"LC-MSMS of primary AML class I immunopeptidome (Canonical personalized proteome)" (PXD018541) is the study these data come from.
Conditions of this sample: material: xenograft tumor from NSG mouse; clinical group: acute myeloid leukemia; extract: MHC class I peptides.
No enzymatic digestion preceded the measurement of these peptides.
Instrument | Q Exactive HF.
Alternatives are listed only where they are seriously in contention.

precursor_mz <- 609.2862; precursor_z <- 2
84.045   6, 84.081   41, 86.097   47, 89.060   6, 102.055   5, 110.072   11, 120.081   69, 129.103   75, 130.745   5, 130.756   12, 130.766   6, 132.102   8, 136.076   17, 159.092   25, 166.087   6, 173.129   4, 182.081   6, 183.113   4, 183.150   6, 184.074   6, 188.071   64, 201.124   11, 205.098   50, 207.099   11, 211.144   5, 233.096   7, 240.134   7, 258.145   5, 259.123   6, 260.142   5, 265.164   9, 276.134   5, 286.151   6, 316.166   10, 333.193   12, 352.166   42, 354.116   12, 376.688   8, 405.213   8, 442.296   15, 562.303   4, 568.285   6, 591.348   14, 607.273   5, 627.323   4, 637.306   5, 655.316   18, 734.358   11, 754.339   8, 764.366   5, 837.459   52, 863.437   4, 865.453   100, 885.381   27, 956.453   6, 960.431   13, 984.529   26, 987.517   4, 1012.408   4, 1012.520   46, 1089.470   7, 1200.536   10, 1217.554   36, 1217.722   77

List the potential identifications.
  KEFSDFMKW [99%]

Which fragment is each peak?
205.098 = y1 | 333.193 = y2 | 960.431 = y7 | 1089.470 = y8 | 258.145 = b2 | 405.213 = b3 | 607.273 = b5 | 754.339 = b6 | 885.381 = b7 | 316.166 = y2-NH3 | 240.134 = b2-H2O | 84.045 = immonium E-H2O | 84.081 = immonium K-NH3 | 102.055 = immonium E | 120.081 = immonium F | 159.092 = immonium W

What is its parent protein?
UDP-sugar transporter protein SLC35A5 (SLC35A5, Q9BS91), residues 89 to 97.

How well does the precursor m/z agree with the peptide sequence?
Computed m/z 609.2866, giving -0.7 ppm error.

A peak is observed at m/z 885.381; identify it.
m/z 885.381 represents b7, namely the first 7 residues (KEFSDFM), charge 1+.